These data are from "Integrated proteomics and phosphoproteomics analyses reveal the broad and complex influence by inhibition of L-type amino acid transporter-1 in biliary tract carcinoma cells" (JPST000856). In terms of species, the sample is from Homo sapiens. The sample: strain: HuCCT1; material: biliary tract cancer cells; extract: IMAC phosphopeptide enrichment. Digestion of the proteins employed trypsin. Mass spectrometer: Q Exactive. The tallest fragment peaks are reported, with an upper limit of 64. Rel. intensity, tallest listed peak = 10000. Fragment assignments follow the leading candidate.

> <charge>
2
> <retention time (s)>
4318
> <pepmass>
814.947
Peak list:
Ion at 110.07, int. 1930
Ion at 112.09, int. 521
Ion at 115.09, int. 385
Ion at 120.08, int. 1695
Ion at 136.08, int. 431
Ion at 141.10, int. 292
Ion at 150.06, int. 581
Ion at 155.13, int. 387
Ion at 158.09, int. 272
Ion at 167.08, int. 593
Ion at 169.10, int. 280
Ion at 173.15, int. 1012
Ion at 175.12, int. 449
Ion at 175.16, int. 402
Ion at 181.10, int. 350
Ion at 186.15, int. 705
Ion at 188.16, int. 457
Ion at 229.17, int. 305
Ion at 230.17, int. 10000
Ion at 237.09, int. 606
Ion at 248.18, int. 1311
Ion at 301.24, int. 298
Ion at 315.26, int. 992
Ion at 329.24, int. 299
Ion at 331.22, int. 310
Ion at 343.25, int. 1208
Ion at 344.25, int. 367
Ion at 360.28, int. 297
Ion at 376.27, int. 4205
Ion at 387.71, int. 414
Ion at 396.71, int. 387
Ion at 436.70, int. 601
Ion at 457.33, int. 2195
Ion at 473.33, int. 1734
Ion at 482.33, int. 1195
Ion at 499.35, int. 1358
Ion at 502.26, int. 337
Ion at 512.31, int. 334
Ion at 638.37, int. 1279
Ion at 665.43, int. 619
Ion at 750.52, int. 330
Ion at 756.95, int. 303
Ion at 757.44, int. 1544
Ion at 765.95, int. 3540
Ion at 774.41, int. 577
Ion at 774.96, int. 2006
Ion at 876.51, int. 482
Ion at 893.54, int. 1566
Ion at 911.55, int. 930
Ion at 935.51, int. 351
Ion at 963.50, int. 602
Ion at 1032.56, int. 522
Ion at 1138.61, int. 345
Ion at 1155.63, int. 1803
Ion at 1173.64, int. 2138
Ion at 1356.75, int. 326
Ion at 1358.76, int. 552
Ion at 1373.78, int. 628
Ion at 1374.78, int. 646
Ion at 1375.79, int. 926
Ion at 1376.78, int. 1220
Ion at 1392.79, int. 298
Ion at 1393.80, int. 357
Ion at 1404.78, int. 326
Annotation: y1 376.27, y3 638.37, b1 343.25, b2 499.35, y6-H3PO4 935.51, y7-H3PO4 1032.56, b2-NH3 482.33, b4-H3PO4 665.43, b6-H3PO4 893.54, b8-H3PO4 1155.63, a1 315.26, prec-H3PO4 2+ 765.95, immonium R-NH3 112.09, immonium F 120.08, whole tag 230.17
Interpretation: (tmt)-LRPS(ph)LDFDK(tmt)
Estimated confidence: 99%
Other candidates: none close
Elemental formula: C65[13C]8H120N15[15N]2O22P
Theoretical neutral mass: 1627.8741 Da
Backbone bonds with an ion: 4 of 8
Taxon: Homo sapiens
Neutral mass: 1627.879 Da
Order not fixed by the main ion series: P3-D6, F7-D8